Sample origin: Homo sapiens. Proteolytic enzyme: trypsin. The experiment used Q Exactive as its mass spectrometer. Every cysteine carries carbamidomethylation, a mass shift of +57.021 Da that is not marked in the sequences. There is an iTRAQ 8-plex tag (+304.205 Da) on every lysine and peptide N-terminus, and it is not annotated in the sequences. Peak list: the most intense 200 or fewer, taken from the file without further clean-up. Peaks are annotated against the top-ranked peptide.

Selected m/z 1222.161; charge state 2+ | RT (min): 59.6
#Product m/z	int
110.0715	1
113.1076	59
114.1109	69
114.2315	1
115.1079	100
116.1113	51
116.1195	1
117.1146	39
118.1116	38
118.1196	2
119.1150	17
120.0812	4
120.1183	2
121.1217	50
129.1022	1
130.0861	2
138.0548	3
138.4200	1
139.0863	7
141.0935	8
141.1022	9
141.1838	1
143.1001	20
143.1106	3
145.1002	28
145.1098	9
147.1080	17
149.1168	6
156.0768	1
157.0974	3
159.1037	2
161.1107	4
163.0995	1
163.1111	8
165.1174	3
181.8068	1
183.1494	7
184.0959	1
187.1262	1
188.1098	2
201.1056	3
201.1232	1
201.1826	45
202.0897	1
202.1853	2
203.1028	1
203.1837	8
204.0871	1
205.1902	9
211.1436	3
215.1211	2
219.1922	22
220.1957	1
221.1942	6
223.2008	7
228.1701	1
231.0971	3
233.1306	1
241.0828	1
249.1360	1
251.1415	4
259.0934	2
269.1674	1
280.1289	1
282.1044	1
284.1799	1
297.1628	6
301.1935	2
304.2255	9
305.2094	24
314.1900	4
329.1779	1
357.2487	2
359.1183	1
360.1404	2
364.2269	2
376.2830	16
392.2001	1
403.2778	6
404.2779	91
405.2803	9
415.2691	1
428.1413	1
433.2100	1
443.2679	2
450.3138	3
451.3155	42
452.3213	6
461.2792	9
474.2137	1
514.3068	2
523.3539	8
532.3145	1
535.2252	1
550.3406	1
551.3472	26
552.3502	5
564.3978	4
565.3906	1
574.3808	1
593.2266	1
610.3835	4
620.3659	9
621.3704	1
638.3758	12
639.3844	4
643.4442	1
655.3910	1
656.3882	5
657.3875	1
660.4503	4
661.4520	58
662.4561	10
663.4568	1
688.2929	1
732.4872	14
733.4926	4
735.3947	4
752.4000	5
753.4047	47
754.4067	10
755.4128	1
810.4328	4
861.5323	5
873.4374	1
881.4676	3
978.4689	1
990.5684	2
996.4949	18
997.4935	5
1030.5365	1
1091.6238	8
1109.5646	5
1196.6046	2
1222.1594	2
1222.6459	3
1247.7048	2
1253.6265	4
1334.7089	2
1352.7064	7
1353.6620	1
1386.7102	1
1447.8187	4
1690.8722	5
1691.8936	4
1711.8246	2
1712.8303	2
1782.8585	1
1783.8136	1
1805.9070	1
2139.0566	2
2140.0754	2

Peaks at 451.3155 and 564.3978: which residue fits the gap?
The gap equals 113.0823 and corresponds to leucine or isoleucine (L/I), which has a residue mass of 113.0841.

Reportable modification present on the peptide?
Affirmative: deamidation on N4.

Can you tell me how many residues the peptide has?
The peptide is 18 residues long.

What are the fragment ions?
451.32 → y1+ +K
564.40 → y2+ +L
661.45 → y3+ +P
732.49 → y4+ +A
861.53 → y5+ +E
990.57 → y6+ +E
1091.62 → y7+ +T
1247.70 → y9+ +GV
1447.82 → y11+ +LS
1805.91 → y15+
404.28 → b1+ +V
551.35 → b2+ +F
638.38 → b3+ +S
753.40 → b4+ +N(deam)
810.43 → b5+ +G
881.47 → b6+ +A
996.49 → b7+ +D
1109.56 → b8+ +L
1196.60 → b9+ +S
1253.63 → b10+ +G
1352.71 → b11+ +V
1711.82 → b14+ +TEE
1782.86 → b15+ +A
643.44 → y3-H2O+
620.37 → b3-H2O+
735.39 → b4-H2O+
978.47 → b7-H2O+
376.28 → a1+
523.35 → a2+
610.38 → a3+
1222.16 → p++
129.10 → int(GV-CO)
157.10 → int(GV)
183.15 → int(PL-CO)
201.12 → int(LS)
203.10 → int(TE-CO)
211.14 → int(PL)
231.10 → int(TE)
241.08 → int(EE-H2O)
259.09 → int(EE)
359.12 → int(N(deam)GAD)
360.14 → int(TEE)
305.21 → intact tag
113.11 → reporter
114.11 → reporter
115.11 → reporter
116.11 → reporter
116.12 → reporter
117.11 → reporter
118.11 → reporter
118.12 → reporter
119.12 → reporter
120.12 → reporter
121.12 → reporter
405.28 → b1+ isotope
452.32 → y1+ isotope
552.35 → b2+ isotope
621.37 → b3-H2O+ isotope
639.38 → b3+ isotope
662.46 → y3+ isotope
663.46 → y3+ 2nd isotope
733.49 → y4+ isotope
754.41 → b4+ isotope
755.41 → b4+ 2nd isotope
997.49 → b7+ isotope
1712.83 → b14+ isotope

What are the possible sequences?
VFSN(deam)GADLSGVTEEAPLK (confidence 99%)

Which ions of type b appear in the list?
b1, b2, b3, b4, b5, b6, b7, b8, b9, b10, b11, b14 and b15.